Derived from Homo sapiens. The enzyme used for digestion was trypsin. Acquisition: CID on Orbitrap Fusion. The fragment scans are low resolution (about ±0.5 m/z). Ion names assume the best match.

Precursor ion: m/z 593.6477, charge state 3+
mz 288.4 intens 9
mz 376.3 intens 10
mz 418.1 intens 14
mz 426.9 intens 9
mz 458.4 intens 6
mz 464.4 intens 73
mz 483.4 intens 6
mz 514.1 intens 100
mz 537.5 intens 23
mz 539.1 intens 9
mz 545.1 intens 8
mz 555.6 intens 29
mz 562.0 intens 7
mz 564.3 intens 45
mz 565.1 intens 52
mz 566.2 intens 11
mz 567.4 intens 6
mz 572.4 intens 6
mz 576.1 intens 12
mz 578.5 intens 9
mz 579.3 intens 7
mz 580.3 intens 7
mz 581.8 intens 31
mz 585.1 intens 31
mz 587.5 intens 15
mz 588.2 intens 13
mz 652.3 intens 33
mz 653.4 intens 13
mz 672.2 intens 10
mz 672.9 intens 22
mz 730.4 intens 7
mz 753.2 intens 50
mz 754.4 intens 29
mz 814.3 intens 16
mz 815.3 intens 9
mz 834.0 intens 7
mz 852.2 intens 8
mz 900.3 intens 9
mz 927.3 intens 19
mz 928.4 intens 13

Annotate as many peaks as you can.
418.1 y3 +QDR, 565.1 y4 +F, 652.3 y5 +S, 753.2 y6 +T, 852.2 y7 +V, 426.9 y7++, 483.4 y8++ +L, 588.2 b3 +[TMT6plex]-WTA, 814.3 b5 +PE, 927.3 b6 +L, 464.4 b6++, 514.1 b7++ +V, 564.3 b8++ +T, 672.2 b10-H2O++, 566.2 y4 13C, 653.4 y5 13C, 754.4 y6 13C, 815.3 b5 13C, 928.4 b6 13C

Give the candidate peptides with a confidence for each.
1. [TMT6plex]-WTAPELVTSFQDR	99%

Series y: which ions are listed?
y3, y4, y5, y6, y7 and y8.

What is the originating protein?
Serine/threonine-protein kinase LMTK2 (LMTK2, Q8IWU2), residues 308 to 320.

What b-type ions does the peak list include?
b3, b5, b6, b7 and b8.

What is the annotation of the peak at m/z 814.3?
Ion: b5. m/z: 814.3. Corresponds to the first 5 residues (WTAPE), charge 1+.